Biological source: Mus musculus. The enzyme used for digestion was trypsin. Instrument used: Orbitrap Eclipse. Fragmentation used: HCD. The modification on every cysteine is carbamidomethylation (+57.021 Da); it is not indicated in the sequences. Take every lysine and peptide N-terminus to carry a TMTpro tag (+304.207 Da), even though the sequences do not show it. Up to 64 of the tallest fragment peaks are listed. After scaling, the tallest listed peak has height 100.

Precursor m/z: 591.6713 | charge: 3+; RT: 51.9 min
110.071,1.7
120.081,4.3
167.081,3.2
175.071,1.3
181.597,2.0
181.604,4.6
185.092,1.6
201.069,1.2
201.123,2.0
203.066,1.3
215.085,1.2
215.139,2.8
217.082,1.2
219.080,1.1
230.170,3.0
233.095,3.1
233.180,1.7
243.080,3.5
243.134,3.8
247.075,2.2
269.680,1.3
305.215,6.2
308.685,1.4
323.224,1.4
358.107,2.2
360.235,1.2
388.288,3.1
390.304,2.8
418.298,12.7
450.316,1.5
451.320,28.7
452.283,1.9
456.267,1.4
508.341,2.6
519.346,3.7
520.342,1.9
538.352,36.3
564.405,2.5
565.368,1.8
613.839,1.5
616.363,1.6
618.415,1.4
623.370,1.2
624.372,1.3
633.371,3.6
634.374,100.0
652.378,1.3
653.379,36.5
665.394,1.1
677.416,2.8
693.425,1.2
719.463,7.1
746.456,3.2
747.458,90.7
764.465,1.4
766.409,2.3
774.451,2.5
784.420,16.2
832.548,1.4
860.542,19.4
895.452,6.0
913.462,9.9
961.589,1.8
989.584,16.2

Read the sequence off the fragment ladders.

A neutral mass of 1771.992 Da follows from the precursor at m/z 591.6713 with charge 3+.

y series (read from the C-terminus; start 19.018, water plus a proton):
y1 451.320: +432.302 = K(+304.21)
y2 538.352: +87.032 = S
y3 653.379: +115.027 = D
y4 784.420: +131.041 = M
y5 913.462: +129.042 = E
Beyond the last y ion, up to the whole peptide (MH+): 859.54 = a gap, not read here

b series, read from the N-terminus, starting from a proton (1.007):
b1 418.298: +417.291 = L/I with the terminal +304.21
b2 519.346: +101.048 = T
b3 634.374: +115.028 = D
b4 747.458: +113.084 = L/I
b5 860.542: +113.084 = L/I
b6 989.584: +129.042 = E

So the match is ITDIIEMDSK, and its mass works out to 1771.989 Da. Caveat: nothing in these steps tells L from I.

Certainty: confident, 99%
Interpreted peaks: internal DS-CO 175.07 | internal DS 203.07 | internal IE-CO 215.14 | internal TD 217.08 | internal MD-CO 219.08 | internal IE 243.13 | internal MD 247.08 | y2++ 269.68 | cleaved tag 305.22 | a1+ 390.30 | b1+ 418.30 | y1+ 451.32 | b2+ 519.35 | y2-H2O+ 520.34 | y2+ 538.35 | b3-H2O+ 616.36 | b3+ 634.37 | y3+ 653.38 | a4+ 719.46 | b4+ 747.46 | y4-H2O+ 766.41 | y4+ 784.42 | a5+ 832.55 | b5+ 860.54 | y5-H2O+ 895.45 | y5+ 913.46 | a6+ 961.59 | b6+ 989.58